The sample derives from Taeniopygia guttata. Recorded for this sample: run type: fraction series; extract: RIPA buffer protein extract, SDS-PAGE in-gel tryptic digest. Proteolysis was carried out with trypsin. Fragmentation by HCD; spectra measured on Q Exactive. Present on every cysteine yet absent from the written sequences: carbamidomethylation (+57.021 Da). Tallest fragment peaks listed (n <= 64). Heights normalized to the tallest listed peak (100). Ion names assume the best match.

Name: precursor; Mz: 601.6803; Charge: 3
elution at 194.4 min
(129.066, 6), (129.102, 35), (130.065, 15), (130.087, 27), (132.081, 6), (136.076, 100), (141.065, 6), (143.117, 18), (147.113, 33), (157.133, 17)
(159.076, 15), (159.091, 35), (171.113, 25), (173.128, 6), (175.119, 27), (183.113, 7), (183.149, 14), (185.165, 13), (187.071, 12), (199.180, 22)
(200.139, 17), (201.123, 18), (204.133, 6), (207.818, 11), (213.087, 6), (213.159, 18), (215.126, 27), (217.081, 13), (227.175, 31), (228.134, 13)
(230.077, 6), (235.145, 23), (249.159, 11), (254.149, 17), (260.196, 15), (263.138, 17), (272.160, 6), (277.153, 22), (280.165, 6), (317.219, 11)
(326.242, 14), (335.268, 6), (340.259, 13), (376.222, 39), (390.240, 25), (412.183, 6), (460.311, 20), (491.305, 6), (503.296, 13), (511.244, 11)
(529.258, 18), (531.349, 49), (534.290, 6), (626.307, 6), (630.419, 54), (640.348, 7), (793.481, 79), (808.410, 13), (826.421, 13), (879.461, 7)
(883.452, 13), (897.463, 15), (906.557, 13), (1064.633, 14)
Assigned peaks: y(1)-H2O = 129.10, y(1)-NH3 = 130.09, imm(Y) = 136.08, internal SA-H2O = 141.07, a(2) = 143.12, y(1) = 147.11, internal SA = 159.08, b(2) = 171.11, internal LS-CO = 173.13, internal LS-H2O = 183.11, internal LI-CO = 199.18, internal LS = 201.12, internal LI = 227.18, internal YV-CO = 235.15, internal LY-CO = 249.16, y(2) = 260.20, internal YV = 263.14, a(3) = 272.16, internal LY = 277.15, internal LYV = 376.22, y(4) = 460.31, b(5)-H2O = 511.24, b(5) = 529.26, y(5) = 531.35, b(6) = 626.31, y(6) = 630.42, y(7) = 793.48, b(8)-H2O = 808.41, b(8) = 826.42, b(9)-H2O = 879.46, b(9) = 897.46, y(8) = 906.56, y(10) = 1064.63
Assignment: VAEQTPLSALYVASLIK
Reliability: confident, 99%
Modifications: none
Theoretical neutral mass: 1802.0190 Da
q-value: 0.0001
Source protein: aldehyde dehydrogenase (NAD(+)) (ALDH2, A0A674GIA8)
Residues: 213-229
Precursor neutral mass: 1802.019 Da